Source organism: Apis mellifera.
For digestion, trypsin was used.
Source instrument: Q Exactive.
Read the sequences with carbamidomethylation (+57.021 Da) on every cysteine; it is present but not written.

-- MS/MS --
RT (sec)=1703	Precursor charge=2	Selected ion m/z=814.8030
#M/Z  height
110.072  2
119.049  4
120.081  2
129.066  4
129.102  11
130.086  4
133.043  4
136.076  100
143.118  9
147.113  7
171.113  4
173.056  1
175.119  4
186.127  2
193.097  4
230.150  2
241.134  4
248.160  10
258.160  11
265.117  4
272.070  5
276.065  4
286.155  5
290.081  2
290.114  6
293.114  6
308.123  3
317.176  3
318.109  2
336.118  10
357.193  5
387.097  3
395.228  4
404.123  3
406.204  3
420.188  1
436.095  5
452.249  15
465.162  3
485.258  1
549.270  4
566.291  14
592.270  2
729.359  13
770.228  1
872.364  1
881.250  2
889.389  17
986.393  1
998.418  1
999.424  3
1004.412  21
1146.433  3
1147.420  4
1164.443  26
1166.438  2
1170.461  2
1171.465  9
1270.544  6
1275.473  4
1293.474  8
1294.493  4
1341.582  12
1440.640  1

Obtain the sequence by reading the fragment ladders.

The precursor's neutral mass is 1627.591 Da, given m/z 814.8030 and charge 2+.

y series from the C-terminal end, starting value H2O + H+ (19.018):
y1 147.113: +128.095 = K
y2 248.160: +101.047 = T
y3 395.228: +147.068 = F
y4 452.249: +57.021 = G
y5 566.291: +114.042 = N
y6 729.359: +163.068 = Y
y7 889.389: +160.030 = C(+57.02)
y8 1004.412: +115.023 = D
y9 1164.443: +160.031 = C(+57.02)
y10 1293.474: +129.031 = E
The gap from the last y ion to the whole peptide (MH+) is 335.12, which corresponds to residues left unassigned

b ions, from the N-terminus, starting at a proton (1.007):
b2 173.056: +172.049 = possibly D + G
b3 336.118: +163.062 = Y
b4 465.162: +129.044 = E

Together the steps give [172.049]YECDCYNGFTK, with each open stretch written as its mass.

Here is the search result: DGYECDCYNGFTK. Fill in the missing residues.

DG accounts for the 172.049 gap (calc. 172.048).
Calculated mass 1627.592 Da; observed 1627.591 Da.

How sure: confident
Identified fragments:
Imm-Y	136.076
y9	1164.443
y8	1004.412
y7	889.389
y4	452.249
y5	566.291
y6	729.359
y1-H2O	129.102
y2	248.160
b3	336.118
y10	1293.474
y1	147.113
internal-YE	293.114
internal-EC-H2O	272.070
internal-CDC	436.095
y10-H2O	1275.473
Imm-C(cam)	133.043
internal-YE-CO	265.117
y3	395.228
y1-NH3	130.086
y5-NH3	549.270
y9-NH3	1147.420
internal-CD	276.065
y9-H2O	1146.433
b4	465.162
a3	308.123
b3-H2O	318.109
y2-H2O	230.150
Imm-F	120.081
internal-EC	290.081
y8-H2O	986.393
internal-NGFT	420.188
y7-NH3	872.364
b2	173.056